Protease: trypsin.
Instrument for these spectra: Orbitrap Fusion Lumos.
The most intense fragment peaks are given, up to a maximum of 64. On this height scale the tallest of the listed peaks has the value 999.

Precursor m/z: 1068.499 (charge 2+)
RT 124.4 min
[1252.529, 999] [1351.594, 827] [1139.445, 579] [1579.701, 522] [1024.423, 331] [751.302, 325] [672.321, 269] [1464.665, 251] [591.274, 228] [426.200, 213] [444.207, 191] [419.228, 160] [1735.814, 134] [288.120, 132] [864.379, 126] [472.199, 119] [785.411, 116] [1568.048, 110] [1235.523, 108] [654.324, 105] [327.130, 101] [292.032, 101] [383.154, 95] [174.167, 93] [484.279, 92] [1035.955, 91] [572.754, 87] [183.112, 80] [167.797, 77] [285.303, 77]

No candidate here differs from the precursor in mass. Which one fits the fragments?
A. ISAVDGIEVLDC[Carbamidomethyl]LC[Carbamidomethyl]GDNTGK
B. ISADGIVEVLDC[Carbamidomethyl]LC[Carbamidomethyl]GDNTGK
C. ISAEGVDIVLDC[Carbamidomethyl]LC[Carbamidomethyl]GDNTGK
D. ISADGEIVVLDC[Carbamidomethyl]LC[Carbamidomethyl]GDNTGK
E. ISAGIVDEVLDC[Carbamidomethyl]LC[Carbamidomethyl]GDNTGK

C, ISAEGVDIVLDC[Carbamidomethyl]LC[Carbamidomethyl]GDNTGK. Per candidate, the matched b and y ions number 9 for A, 11 for B, 13 for C, 10 for D and 9 for E.

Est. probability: 99%
Peaks accounted for:
183.11 b2-H2O
288.12 SAE internal
419.23 y4
591.27 y6
672.32 b7
751.30 y7
785.41 b8
864.38 y8
1024.42 y9
1139.45 y10
1235.52 y11-NH3
1252.53 y11
1351.59 y12
1464.67 y13
1579.70 y14
1735.81 y16